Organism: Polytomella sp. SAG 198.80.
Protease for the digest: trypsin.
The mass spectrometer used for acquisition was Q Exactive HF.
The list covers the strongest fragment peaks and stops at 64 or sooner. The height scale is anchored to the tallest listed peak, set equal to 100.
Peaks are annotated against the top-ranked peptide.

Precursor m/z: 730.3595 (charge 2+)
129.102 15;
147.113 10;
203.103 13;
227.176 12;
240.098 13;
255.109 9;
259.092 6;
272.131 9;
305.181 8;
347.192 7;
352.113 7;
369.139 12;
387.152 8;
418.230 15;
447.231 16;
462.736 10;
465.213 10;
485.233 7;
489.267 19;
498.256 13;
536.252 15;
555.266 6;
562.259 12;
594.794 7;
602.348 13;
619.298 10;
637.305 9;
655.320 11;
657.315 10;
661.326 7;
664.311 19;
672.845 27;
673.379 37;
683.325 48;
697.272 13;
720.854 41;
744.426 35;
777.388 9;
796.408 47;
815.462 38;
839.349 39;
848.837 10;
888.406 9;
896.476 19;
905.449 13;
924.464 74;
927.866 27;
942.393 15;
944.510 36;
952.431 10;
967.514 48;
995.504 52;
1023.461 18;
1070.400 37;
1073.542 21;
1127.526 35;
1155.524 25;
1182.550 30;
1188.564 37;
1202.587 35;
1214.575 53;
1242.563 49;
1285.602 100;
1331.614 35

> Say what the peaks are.
924.464 (b7) | 1214.575 (a10) | 995.504 (b8) | 1242.563 (b10) | 967.514 (a8) | 683.325 (b5) | 796.408 (b6) | 1188.564 (y10) | 672.845 (y11^2+) | 1155.524 (b9) | 664.311 (y6) | 896.476 (a7) | 536.252 (y5) | 129.102 (y1-18) | 905.449 (y8) | 498.256 (b8^2+) | 465.213 (y4) | 462.736 (b7^2+) | 147.113 (y1) | 657.315 (b11^2+) | 777.388 (y7) | 272.131 (b2) | 255.109 (b2-17) | 305.181 (y3) | 594.794 (y10^2+) | 555.266 (b4)

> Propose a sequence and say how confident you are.
DRPWQIQAC(cam)SAK
Assignment confidence: 99%